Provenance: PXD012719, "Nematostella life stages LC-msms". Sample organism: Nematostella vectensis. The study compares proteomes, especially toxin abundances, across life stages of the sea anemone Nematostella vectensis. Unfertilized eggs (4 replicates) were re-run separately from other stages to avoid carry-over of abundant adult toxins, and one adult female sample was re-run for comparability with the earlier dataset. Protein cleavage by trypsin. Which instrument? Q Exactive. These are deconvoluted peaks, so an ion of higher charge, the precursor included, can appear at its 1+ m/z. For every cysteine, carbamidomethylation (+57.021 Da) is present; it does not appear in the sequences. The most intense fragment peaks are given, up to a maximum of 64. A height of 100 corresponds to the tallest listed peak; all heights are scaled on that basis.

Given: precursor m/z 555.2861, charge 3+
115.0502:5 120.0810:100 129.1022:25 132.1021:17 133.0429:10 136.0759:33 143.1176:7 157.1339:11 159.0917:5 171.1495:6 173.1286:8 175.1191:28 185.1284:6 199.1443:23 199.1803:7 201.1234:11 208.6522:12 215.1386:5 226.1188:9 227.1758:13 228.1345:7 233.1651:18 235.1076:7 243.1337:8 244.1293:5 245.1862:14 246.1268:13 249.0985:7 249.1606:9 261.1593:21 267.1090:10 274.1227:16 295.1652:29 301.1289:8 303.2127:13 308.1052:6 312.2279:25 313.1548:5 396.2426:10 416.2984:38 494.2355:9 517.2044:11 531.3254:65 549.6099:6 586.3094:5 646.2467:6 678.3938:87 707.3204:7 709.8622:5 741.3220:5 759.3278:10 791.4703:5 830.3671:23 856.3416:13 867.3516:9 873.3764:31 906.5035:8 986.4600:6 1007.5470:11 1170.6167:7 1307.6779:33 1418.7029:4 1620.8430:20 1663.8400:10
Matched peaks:
mz,ion
175.1191,y1 +R
303.2127,y2 +K
416.2984,y3 +I
208.6522,y3++
531.3254,y4 +D
678.3938,y5 +F
791.4703,y6 +I
396.2426,y6++
906.5035,y7 +D
1007.5470,y8 +T
1170.6167,y9 +Y
1307.6779,y10 +H
115.0502,b1 +[Carbamyl]-A
228.1345,b2 +L
494.2355,b4 +EH
873.3764,b7 +YTD
986.4600,b8 +I
1418.7029,y11-H2O
709.8622,y11-H2O++
549.6099,parent-NH3+++
1663.8400,parent
215.1386,LE-CO internal
233.1651,IF-CO internal
243.1337,LE internal
249.0985,EH-H2O internal
261.1593,IF internal
267.1090,EH internal
301.1289,HY internal
517.2044,HYTD internal
120.0810,imm(F)
136.0759,imm(Y)
Interpretation: [Carbamyl]-ALEHYTDIFDIKR
Estimated confidence: fairly high
PTMs: carbamylation on the N-terminus
Chemical formula: C75H114N20O23
Theoretical neutral mass: 1662.8366 Da
Source protein: Clathrin heavy chain (NEMVEDRAFT_v1g163153, A7RVC0)
Location: 627-639
Species: Nematostella vectensis